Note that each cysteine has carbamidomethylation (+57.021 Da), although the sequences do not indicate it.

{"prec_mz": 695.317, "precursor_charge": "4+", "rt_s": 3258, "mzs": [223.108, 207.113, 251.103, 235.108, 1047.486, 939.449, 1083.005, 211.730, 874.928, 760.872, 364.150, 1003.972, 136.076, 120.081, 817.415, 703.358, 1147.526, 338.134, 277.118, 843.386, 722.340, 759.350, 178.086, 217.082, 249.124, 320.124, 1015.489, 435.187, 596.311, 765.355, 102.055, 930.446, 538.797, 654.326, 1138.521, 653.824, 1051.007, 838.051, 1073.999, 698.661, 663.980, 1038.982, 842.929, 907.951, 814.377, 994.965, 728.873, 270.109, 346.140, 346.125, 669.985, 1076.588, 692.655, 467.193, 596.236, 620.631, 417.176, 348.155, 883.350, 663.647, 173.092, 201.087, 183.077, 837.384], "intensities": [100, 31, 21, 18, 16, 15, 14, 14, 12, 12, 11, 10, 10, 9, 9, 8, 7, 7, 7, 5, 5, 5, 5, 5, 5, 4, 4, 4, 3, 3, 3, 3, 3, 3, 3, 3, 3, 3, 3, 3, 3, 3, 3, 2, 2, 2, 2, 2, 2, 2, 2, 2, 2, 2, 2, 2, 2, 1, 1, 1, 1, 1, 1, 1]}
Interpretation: SYSFEASEEDLDVDDKVEELM(ox)RR (confidence 99%)
Mods: oxidation on M21 | Calculated mass: 2777.2338 Da | Source protein: Homeobox-containing protein 1 (HMBOX1, Q6NT76) | Location: 146-168 | Species: Homo sapiens | Precursor neutral mass: 2777.239 Da
Interpreted peaks:
* 102.055 = E immonium
* 120.081 = F immonium
* 136.076 = Y immonium
* 173.092 = internal EA-CO
* 183.077 = internal EA-H2O
* 201.087 = internal EA
* 207.113 = internal SF-CO
* 217.082 = internal SE
* 223.108 = a2
* 235.108 = internal SF
* 249.124 = internal FE-CO
* 251.103 = b2
* 277.118 = internal FE
* 320.124 = b3-H2O
* 338.134 = b3
* 346.125 = internal SEE
* 346.140 = internal SFE-H2O
* 348.155 = internal FEA
* 364.150 = internal SFE
* 435.187 = internal SFEA
* 467.193 = b4-H2O
* 538.797 = y8^2
* 596.236 = b5-H2O
* 596.311 = y9^2
* 653.824 = y10^2
* 654.326 = y10^2 M+1
* 698.661 = y17^3
* 703.358 = y11^2
* 722.340 = y18^3
* 728.873 = y12-CH4SO^2
* 760.872 = y12^2
* 765.355 = y19^3
* 814.377 = y20^3
* 817.415 = y13^2
* 842.929 = y14-CH4SO^2
* 843.386 = y21^3
* 874.928 = y14^2
* 883.350 = b8-H2O
* 930.446 = y15-H2O^2
* 939.449 = y15^2
* 994.965 = y16-H2O^2
* 1003.972 = y16^2
* 1015.489 = y17-CH4SO^2
* 1038.982 = y17-NH3^2
* 1047.486 = y17^2
* 1051.007 = y18-CH4SO^2
* 1073.999 = y18-H2O^2
* 1076.588 = y8
* 1083.005 = y18^2
* 1138.521 = y19-H2O^2
* 1147.526 = y19^2

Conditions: The sample analysed here came from Homo sapiens. Sample details: strain: U2OS; material: cells; extract: SUMO-modified peptides enriched; method: Q Exactive HF, fractionated; fraction: fraction 2. Cleavage enzyme: trypsin. Fragmentation was carried out by HCD.